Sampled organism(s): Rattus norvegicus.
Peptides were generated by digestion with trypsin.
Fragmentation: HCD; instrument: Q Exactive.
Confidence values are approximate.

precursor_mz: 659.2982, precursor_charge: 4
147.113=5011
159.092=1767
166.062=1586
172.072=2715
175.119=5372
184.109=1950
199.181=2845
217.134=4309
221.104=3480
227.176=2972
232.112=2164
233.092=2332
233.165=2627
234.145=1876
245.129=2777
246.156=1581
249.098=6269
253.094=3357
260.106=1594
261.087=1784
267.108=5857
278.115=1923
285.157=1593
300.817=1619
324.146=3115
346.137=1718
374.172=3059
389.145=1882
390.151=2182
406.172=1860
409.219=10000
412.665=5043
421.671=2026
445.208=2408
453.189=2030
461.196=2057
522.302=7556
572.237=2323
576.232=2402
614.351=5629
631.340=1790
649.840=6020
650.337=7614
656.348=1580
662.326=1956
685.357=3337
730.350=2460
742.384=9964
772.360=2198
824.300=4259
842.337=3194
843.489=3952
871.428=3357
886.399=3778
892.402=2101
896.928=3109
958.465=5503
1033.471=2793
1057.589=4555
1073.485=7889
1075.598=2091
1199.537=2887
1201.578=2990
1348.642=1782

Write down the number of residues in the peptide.
21 residues.

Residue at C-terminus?
Arginine, i.e. R.

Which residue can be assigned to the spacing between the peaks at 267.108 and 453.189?
They sit 186.081 apart, and that matches tryptophan (W) (residue mass 186.079).

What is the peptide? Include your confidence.
EHWHHDPFEAFKDSEGYIYAR
Certainty: near certain

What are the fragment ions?
- Imm-W, 159.092
- y1+, 175.119
- int. PF-CO, 217.134
- int. PF, 245.129
- y2+, 246.156
- b2-H2O+, 249.098
- int. HD, 253.094
- b2+, 267.108
- int. HW, 324.146
- int. PFE, 374.172
- int. HHD, 390.151
- y3+, 409.219
- b6-H2O++, 412.665
- b6++, 421.671
- int. PFEA, 445.208
- b3+, 453.189
- b7-H2O++, 461.196
- y4+, 522.302
- b4-H2O+, 572.237
- int. WHHD, 576.232
- y5+, 685.357
- y6+, 742.384
- b12-H2O++, 772.360
- b6+, 842.337
- y7+, 871.428
- y15++, 896.928
- y8+, 958.465
- y9+, 1073.485
- y10+, 1201.578
- y11+, 1348.642

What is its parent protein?
Aminoacylase-1A (Acy1a, Q6AYS7), residues 89 to 109 (other genes whose proteins hold it: 2).

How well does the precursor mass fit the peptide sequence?
The mass error is -3.3 ppm, as the calculated m/z is 659.3004.

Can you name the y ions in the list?
y1, y2, y3, y4, y5, y6, y7, y8, y9, y10, y11 and y15.

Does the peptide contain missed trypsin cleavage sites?
The chain stayed uncut after K12, which makes 1.